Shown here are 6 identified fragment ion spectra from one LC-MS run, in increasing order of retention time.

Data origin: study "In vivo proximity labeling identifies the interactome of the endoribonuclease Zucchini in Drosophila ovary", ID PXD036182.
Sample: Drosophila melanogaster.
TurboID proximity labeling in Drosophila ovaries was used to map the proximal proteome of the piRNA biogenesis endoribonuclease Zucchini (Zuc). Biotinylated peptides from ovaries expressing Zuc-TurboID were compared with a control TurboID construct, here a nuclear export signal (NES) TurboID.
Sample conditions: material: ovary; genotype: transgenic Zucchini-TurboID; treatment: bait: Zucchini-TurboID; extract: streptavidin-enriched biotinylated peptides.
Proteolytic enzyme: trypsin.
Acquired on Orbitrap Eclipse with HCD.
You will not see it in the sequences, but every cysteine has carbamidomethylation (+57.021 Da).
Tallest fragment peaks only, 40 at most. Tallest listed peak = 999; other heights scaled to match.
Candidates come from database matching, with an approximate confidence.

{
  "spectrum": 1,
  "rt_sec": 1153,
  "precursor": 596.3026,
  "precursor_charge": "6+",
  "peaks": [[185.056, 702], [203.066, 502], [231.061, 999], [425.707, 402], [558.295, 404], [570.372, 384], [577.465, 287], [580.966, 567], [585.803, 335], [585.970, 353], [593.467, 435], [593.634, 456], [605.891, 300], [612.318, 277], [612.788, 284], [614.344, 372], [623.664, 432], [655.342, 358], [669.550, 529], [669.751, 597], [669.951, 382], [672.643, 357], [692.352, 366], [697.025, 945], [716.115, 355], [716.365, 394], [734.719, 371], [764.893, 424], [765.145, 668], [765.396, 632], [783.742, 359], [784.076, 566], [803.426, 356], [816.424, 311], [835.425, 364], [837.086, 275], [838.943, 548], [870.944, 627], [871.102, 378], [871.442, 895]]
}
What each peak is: 614.344 = y11(2+); 835.425 = y15(2+); 870.944 = y16(2+) +A; 580.966 = y16(3+); 623.664 = y17(3+) +K; 697.025 = y19(3+) +GY; 734.719 = y20(3+) +I; 783.742 = y21(3+) +F; 837.086 = y22(3+) +C; 231.061 = b2 +DD; 425.707 = b8(2+); 612.788 = b11(2+) +LTC; 803.426 = y15-CH4SO(2+); 838.943 = y16-CH4SO(2+); 203.066 = a2; 593.467 = p-NH3(6+); 593.634 = p-NH3(6+)+i; 784.076 = y21(3+)+i; 871.442 = y16(2+)+i
Candidate sequences:
#1 DDASKPVHLTCFIGYKAGM(+15.99)THIVREADRPGSK 0.90

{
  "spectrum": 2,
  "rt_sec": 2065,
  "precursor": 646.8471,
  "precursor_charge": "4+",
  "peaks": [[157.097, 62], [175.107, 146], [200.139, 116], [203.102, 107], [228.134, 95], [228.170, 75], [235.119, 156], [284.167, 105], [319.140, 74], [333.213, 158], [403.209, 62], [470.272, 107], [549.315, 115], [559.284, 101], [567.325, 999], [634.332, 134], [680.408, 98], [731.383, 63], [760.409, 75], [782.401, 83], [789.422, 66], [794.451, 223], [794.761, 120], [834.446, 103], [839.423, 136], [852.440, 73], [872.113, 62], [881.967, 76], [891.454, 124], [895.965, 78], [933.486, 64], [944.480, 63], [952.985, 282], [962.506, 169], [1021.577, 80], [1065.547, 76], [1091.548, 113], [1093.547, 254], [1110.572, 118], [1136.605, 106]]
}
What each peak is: 333.213 = y3 +SVK; 470.272 = y4 +H; 567.325 = y5 +P; 284.167 = y5(2+); 680.408 = y6 +I; 794.451 = y7 +N; 1021.577 = y10 +GGL; 1136.605 = y11 +D; 794.761 = y24(3+); 203.102 = b2 +TT; 834.446 = b8; 962.506 = b10 +GA; 1093.547 = b11 +M; 782.401 = b16(2+); 839.423 = b18(2+) +GG; 895.965 = b19(2+) +L; 952.985 = b20(2+) +N; 228.170 = y2-H2O; 549.315 = y5-H2O; 175.107 = a2; 1065.547 = a11; 200.139 = internal LN-CO; 228.134 = internal LN; 235.119 = internal PH
Candidate sequences:
#1 TTTGARVFGAMKGAVDGGLNIPHSVK 0.99

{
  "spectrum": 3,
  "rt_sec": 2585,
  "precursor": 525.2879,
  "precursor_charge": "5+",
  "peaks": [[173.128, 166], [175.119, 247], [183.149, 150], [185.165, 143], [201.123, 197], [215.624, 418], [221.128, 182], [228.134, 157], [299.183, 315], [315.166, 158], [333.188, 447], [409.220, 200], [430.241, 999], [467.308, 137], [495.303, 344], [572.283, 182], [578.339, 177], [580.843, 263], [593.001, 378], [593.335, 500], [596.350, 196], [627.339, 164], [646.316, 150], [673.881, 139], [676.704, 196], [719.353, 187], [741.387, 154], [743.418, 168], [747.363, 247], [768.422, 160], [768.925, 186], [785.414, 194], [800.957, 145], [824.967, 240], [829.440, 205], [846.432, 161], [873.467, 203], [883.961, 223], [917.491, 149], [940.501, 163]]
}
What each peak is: 175.119 = y1 +R; 333.188 = y3 +GT; 430.241 = y4 +P; 215.624 = y4(2+); 646.316 = y6 +SE; 747.363 = y7 +T; 846.432 = y8 +V; 883.961 = y16(2+); 940.501 = y17(2+) +L; 627.339 = y17(3+); 299.183 = b3 +ARA; 495.303 = b5 +PV; 596.350 = b6 +T; 743.418 = b7 +F; 593.335 = b11(2+); 768.422 = b14(2+) +RGH; 824.967 = b15(2+) +L; 593.001 = b16(3+) +Q; 578.339 = b6-H2O; 467.308 = a5; 173.128 = internal VT-CO; 201.123 = internal VT; 228.134 = internal QV; 768.925 = b14(2+)+i
Candidate sequences:
#1 ARAPVTFLSELRGHLQVTSEPGTR 0.99

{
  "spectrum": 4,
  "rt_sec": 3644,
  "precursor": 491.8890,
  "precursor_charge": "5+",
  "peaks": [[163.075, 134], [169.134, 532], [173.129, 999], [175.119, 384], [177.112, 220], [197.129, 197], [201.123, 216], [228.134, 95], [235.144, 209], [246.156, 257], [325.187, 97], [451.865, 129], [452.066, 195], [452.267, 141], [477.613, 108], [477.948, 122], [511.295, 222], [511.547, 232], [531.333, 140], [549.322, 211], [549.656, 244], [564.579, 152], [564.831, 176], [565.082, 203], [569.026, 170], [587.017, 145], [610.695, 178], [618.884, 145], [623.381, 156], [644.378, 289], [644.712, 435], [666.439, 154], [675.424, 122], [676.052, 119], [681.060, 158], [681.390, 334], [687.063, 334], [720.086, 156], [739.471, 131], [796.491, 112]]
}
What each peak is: 175.119 = y1 +R; 644.378 = y5; 477.613 = y12(3+); 549.322 = y14(3+) +SK; 587.017 = y15(3+) +L; 610.695 = y16(3+) +A; 687.063 = y18(3+) +QT; 720.086 = y19(3+) +V; 451.865 = y20(5+) +P; 201.123 = b2 +TV; 173.129 = a2; 325.187 = internal PVQ; 452.066 = y20(5+)+i; 452.267 = y20(5+)+2i; 477.948 = y12(3+)+i; 549.656 = y14(3+)+i
Candidate sequences:
#1 TVPVQTALSKVTSVLRMRIAER 0.90

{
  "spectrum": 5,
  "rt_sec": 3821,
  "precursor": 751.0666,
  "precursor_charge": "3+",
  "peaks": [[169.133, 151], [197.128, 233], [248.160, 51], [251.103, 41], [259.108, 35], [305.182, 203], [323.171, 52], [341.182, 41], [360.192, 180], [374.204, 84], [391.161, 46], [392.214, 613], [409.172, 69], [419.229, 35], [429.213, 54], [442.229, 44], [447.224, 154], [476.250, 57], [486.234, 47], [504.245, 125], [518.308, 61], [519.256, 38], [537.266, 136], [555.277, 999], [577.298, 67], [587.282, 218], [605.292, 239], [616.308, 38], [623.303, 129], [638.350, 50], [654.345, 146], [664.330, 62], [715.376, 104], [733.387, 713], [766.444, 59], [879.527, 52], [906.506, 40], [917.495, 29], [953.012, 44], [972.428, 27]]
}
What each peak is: 638.350 = y6; 766.444 = y7 +K; 879.527 = y8 +L; 906.506 = y17(2+); 972.428 = b8; 259.108 = b2-H2O
Candidate sequences:
#1 (+42.01)-SFYTSKTDVTSILKTFSGVK 0.90

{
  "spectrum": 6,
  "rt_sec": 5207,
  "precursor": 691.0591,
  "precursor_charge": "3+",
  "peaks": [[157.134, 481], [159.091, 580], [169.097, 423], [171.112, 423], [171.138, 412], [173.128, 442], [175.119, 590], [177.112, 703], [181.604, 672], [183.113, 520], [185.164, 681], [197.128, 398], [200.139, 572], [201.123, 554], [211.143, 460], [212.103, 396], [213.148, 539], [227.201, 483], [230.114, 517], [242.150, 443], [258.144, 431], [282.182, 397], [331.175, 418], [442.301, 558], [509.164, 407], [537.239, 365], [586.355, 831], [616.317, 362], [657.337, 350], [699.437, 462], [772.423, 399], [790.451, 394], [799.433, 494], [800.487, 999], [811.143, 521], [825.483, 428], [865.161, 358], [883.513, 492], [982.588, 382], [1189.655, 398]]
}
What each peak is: 173.128 = y3(2+) +VVK; 442.301 = y4 +P; 586.355 = y6 +GS; 699.437 = y7 +L; 800.487 = y8 +T; 230.114 = b2 +TQ; 657.337 = b6; 883.513 = b8 +LI; 212.103 = b2-H2O; 242.150 = internal IGA; 258.144 = internal LGS; 159.091 = immonium W
Candidate sequences:
#1 TQAGWLLIGAIM(+15.99)TLGSPVVK 0.90